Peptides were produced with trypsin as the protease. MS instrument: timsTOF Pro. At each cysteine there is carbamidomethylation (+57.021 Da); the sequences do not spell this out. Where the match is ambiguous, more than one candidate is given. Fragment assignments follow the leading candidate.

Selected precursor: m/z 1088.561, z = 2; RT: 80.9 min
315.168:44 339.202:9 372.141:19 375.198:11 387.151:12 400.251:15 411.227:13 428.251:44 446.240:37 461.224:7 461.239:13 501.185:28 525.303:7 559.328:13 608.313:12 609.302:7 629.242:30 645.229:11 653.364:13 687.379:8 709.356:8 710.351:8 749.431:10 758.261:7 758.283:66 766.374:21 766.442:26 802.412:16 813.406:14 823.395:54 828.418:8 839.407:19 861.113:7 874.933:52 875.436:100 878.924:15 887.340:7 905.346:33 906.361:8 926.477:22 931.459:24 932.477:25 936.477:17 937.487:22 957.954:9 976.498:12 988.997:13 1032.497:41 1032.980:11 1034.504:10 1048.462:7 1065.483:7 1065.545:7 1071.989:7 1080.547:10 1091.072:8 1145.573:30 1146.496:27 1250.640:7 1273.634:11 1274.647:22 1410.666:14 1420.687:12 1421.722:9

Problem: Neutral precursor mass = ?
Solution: The m/z less the proton mass (1.00728), all multiplied by 2, is 2175.107 Da.

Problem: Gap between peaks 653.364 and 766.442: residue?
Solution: Gap: 113.078 | Match: leucine or isoleucine (L/I) | Residue mass: 113.084

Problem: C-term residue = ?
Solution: Lysine (K).

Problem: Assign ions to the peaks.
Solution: 315.17 = b_3 | 339.20 = int. LPQ | 411.23 = b_4-NH3 | 428.25 = b_4 | 461.24 = y_4 | 525.30 = b_5 | 608.31 = y_5 | 653.36 = b_6 | 709.36 = y_6 | 749.43 = b_7-NH3 | 766.37 = y_7 | 766.44 = b_7 | 823.40 = y_8 | 874.93 = y_16²⁺ | 875.44 = y_16²⁺ isotope | 926.48 = b_8 | 936.48 = y_9 | 1250.64 = y_12 | 1410.67 = y_13

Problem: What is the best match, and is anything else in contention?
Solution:
#1 SLNLPQICSQVLGGTFADQK (near certain)